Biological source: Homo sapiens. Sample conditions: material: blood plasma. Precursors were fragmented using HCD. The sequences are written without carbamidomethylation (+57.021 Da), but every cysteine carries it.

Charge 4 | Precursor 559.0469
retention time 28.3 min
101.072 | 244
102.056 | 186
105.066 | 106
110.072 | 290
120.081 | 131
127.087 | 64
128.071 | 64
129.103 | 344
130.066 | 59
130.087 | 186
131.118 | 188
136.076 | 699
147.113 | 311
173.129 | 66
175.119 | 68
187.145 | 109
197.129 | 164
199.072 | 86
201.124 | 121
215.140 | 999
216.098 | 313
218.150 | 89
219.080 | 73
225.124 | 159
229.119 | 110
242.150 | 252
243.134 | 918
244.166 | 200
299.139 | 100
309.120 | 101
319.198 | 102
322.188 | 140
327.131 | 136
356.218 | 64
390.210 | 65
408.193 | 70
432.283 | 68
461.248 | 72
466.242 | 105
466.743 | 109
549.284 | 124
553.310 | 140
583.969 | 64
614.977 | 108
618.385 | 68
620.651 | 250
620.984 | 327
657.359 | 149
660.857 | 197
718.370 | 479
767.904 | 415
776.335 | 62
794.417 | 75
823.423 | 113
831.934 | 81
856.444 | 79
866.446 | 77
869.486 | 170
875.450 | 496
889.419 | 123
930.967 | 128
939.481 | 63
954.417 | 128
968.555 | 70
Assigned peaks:
215.140 → a2
243.134 → b2
875.450 → y17^2+
718.370 → y14^2+
767.904 → y15^2+
216.098 → internal QS
110.072 → imm H
242.150 → internal IQ
101.072 → imm Q
660.857 → y13^2+
102.056 → imm E
869.486 → y9
225.124 → b2-H2O
553.310 → y11^2+
930.967 → y18-NH3^2+
823.423 → y16-NH3^2+
831.934 → y16^2+
866.446 → y17-H2O^2+
968.555 → y10
356.218 → b3
583.969 → y17^3+
939.481 → y18^2+
Putative peptide: LEIQSQVDSQHVGHSVLTAKG, 99%
Modified residues: none; Molecular formula: C95H157N29O33; Calculated mass: 2232.1499 Da; Backbone bonds with an ion: 10 of 20; Protein: Apolipoprotein B-100 (APOB, P04114); Position in protein: 2986-3006; Species: Homo sapiens; Observed mass: 2232.158 Da; Order taken from the database: L1-E2, S9-Q10, G13-G21